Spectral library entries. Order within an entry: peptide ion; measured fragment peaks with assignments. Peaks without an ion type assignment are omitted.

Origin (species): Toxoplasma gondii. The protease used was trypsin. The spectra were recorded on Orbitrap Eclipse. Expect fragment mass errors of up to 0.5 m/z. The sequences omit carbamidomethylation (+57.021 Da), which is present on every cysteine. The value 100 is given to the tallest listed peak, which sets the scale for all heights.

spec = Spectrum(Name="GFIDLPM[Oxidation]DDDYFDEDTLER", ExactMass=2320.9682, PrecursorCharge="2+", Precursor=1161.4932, mzs=np.array([120.1,175.2,177.1,205.1,318.2,405.3,433.3,434.3,501.4,518.4,633.4,762.4,877.5,878.6,889.1,1024.5,1025.6,1187.7,1188.6,1302.7,1303.5,1417.7,1532.8,1533.8,1679.7,1776.8,1777.8]), intensities=np.array([15.6,22.7,22.6,28.1,20.6,13.1,54.5,14.2,16.1,48.1,15.3,24.8,29.2,9.8,100.0,28.1,11.8,39.1,11.9,19.4,11.8,15.2,25.2,12.7,9.5,43.6,23.4]), assignment=["immonium F","y1","a2","b2","b3","a4","b4","b4 iso1","y4-NH3","y4","y5","y6","y7","y7 iso1","y14++","y8","y8 iso1","y9","y9 iso1","y10","y10 iso1","y11","y12","y12 iso1","y13","y14","y14 iso1"])
Assignment confidence: secure

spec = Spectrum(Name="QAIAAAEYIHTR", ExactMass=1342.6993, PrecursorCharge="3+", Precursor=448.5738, mzs=np.array([101.1,110.0,136.1,157.2,172.1,175.1,182.1,200.1,207.1,276.2,366.2,367.2,409.5,413.3,414.3,437.3,445.5,516.4,526.3,637.4,638.4,689.4,690.4,818.5,819.5,889.6,890.6]), intensities=np.array([18.3,26.2,65.9,36.4,24.0,44.8,26.8,20.0,35.4,32.4,17.8,22.4,32.1,100.0,22.0,41.1,40.5,13.0,64.4,33.5,14.5,81.8,29.8,53.3,21.4,27.5,18.2]), assignment=["a1","immonium H","immonium Y","y1-H2O","a2","y1","b2-H2O","b2","y3++","y2","b4-H2O","b4-NH3","y6++ or b8++","y3","y3 iso1","b5-H2O","y7++","y9++","y4 or b6","b7-H2O","b7-H2O iso1","y5","y5 iso1","y6","y6 iso1","y7","y7 iso1"])
Assignment confidence: secure